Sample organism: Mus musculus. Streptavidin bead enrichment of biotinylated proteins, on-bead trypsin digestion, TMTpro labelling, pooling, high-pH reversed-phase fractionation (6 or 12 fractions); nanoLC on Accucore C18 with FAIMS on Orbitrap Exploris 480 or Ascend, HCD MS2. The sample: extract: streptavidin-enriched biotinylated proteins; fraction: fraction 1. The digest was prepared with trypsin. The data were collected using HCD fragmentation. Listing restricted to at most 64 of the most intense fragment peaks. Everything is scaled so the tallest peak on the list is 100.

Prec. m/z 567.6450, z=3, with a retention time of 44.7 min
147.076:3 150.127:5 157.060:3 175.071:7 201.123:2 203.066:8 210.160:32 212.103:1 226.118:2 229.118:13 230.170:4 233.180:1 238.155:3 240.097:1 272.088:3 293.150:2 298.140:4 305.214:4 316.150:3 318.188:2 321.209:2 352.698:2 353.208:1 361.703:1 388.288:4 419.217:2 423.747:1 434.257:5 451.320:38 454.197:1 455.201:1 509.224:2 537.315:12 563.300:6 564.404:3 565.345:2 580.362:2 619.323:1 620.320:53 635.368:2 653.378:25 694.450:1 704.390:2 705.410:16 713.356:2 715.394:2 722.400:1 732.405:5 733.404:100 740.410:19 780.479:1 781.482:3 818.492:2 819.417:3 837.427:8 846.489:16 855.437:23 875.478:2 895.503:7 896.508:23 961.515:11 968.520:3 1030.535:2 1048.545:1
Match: (tmtpro)-EEGIIDSSDK(tmtpro), probability 99%
Modified residues: a TMTpro tag on the N-terminus and a TMTpro tag on K10
Chemical formula: C60[13C]14H123N13[15N]4O27
Theoretical neutral mass: 1699.9125 Da
From protein: Eukaryotic translation initiation factor 5 (Eif5, P59325)
Location: 250-259
Taxon: Mus musculus
Assigned peaks: y1 at 451.320; y3 at 653.378; y4 at 740.410; y5 at 855.437; y6 at 968.520; b1 at 434.257; b2 at 563.300; b3 at 620.320; b4 at 733.404; b5 at 846.489; b6 at 961.515; b7 at 1048.545; y3-H2O at 635.368; y3-H2O(2+) at 318.188; y4-H2O at 722.400; y4-H2O(2+) at 361.703; y5-H2O at 837.427; y5-H2O(2+) at 419.217; b4-H2O at 715.394; b7-H2O at 1030.535; a4 at 705.410; a5 at 818.492; internal SS-CO at 147.076; internal SS-H2O at 157.060; internal SS at 175.071; internal ID-CO at 201.123; internal DS at 203.066; internal ID at 229.118; internal IDS-H2O at 298.140; internal IDS at 316.150; cleaved tag at 305.214